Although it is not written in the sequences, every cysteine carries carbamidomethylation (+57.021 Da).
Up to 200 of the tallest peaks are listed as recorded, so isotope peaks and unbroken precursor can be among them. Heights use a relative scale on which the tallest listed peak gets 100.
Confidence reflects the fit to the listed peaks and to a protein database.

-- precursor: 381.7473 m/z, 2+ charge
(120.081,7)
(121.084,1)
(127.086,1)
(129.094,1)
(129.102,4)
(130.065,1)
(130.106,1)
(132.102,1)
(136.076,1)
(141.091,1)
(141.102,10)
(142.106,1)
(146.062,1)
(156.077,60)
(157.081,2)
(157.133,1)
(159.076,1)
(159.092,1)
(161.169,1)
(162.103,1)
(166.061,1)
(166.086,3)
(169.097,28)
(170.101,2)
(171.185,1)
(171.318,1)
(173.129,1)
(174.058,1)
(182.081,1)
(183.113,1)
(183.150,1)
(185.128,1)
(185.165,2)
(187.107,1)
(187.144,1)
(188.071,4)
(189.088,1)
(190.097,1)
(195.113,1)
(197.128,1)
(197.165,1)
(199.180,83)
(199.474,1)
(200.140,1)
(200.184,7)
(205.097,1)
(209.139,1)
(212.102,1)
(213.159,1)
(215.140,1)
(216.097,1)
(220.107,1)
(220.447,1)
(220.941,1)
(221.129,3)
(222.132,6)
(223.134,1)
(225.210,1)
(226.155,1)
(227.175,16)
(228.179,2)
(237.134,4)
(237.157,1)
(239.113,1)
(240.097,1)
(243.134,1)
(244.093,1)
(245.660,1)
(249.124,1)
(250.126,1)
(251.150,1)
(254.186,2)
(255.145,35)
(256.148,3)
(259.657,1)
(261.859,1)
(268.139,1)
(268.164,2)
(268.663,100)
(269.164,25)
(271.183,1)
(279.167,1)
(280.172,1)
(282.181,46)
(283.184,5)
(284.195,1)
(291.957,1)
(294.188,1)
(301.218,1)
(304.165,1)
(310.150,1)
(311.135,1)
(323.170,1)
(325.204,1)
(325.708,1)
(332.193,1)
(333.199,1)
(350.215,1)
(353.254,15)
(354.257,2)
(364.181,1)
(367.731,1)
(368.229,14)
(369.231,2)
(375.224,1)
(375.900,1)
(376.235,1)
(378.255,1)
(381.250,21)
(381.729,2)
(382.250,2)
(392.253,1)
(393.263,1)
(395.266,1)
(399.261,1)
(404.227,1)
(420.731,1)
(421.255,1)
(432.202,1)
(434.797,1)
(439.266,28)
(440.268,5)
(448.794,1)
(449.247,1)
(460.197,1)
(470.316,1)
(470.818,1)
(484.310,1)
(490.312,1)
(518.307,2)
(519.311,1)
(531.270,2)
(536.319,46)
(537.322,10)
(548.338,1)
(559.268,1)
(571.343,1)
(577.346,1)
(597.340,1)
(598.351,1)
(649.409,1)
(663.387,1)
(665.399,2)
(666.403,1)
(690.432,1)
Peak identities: 268.663 y5²⁺ | 199.180 a2 | 156.077 y1 | 282.181 internal-LPA | 536.319 y5 | 255.145 y2 | 439.266 y4 | 169.097 internal-PA | 269.164 y5²⁺ 13C | 381.250 internal-PAIV | 227.175 b2 | 368.229 y3 | 141.102 internal-PA-CO | 537.322 y5 13C | 200.184 a2 13C | 283.184 internal-LPA 13C | 440.268 y4 13C | 237.134 y2-H2O | 256.148 y2 13C | 382.250 internal-PAIV 13C | 157.081 y1 13C | 369.231 y3 13C | 170.101 internal-PA 13C | 185.165 internal-IV-CO | 228.179 b2 13C | 185.128 internal-AI | 421.255 y4-H2O | 325.204 y6²⁺ | 157.133 internal-AI-CO | 213.159 internal-IV | 284.195 internal-AIV | 395.266 b4 | 649.409 y6 | 142.106 internal-PA-CO 13C | 325.708 y6²⁺ 13C
Candidates, best first:
- LLPAIVH (firm)
Modified residues: none
Calculated monoisotopic mass: 761.4800 Da
Explained intensity: 83%
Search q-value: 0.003
Neutral mass: 761.480 Da
Residues the ladder does not order: none

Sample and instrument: The sample was sourced from Homo sapiens. Anti-HA immunoprecipitation from HEK 293T cells; S-trap digestion with chymotrypsin, reduction and alkylation, Oasis HLB cleanup; nanoAcquity nanoLC on Q Exactive Plus, DDA Top10; Proteome Discoverer search for arginine methylation. Protease for the digest: chymotrypsin. Fragmented using HCD.